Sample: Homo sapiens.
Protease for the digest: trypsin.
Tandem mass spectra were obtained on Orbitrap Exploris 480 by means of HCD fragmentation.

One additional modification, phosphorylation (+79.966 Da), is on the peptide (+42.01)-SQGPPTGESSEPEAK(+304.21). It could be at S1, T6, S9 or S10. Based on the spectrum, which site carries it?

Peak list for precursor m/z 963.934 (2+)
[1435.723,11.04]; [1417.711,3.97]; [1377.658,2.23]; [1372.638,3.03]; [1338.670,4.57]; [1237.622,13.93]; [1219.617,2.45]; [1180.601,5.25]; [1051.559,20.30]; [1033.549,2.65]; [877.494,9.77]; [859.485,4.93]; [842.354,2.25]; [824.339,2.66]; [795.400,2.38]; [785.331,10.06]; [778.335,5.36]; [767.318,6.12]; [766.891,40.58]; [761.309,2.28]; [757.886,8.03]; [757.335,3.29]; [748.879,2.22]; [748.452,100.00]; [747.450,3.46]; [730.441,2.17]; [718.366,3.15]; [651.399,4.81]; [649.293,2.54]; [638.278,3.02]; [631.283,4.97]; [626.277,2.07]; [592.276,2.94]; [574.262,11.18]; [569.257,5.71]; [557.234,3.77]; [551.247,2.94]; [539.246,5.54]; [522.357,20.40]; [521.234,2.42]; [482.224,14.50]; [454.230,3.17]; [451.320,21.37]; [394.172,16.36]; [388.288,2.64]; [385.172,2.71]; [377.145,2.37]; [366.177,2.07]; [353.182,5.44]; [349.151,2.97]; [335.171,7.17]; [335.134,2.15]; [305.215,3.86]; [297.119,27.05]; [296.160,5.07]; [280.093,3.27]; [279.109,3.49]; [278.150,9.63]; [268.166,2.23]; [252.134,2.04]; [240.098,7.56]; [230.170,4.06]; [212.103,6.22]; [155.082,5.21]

A fit to y12 2+ at 766.891, y10 at 1338.670 and y11 at 1435.723 is obtained with S1 and not with T6. A modification at S1 accounts for y12 2+ at 766.891, y7 at 1051.559 and y9 at 1237.622, whereas one at S9 does not. Checked against y12 2+ at 766.891, y7 at 1051.559 and y9 at 1237.622: S1 fits, no fit for S10. (+42.01)-S(+79.97)QGPPTGESSEPEAK(+304.21), with S1 as the site.

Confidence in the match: 0.99
Explained peaks: 451.32: y1, 522.36: y2, 651.40: y3, 748.45: y4, 877.49: y5, 1051.56: y7, 1180.60: y8, 1237.62: y9, 1338.67: y10, 1435.72: y11, 718.37: y11 2+, 766.89: y12 2+, 795.40: y13 2+, 730.44: y4-H2O, 859.49: y5-H2O, 1033.55: y7-H2O, 1219.62: y9-H2O, 1417.71: y11-H2O, 757.89: y12-H2O 2+, 240.10: b2-H3PO4, 297.12: b3-H3PO4, 394.17: b4-H3PO4, 592.28: b6-H3PO4, 649.29: b7-H3PO4, 778.34: b8-H3PO4, 155.08: GP internal, 252.13: GPP internal, 278.15: PPT-H2O internal, 296.16: PPT internal, 353.18: GPPT internal, 385.17: PTGE internal, 482.22: PPTGE internal, 569.26: PPTGES internal, 305.22: whole tag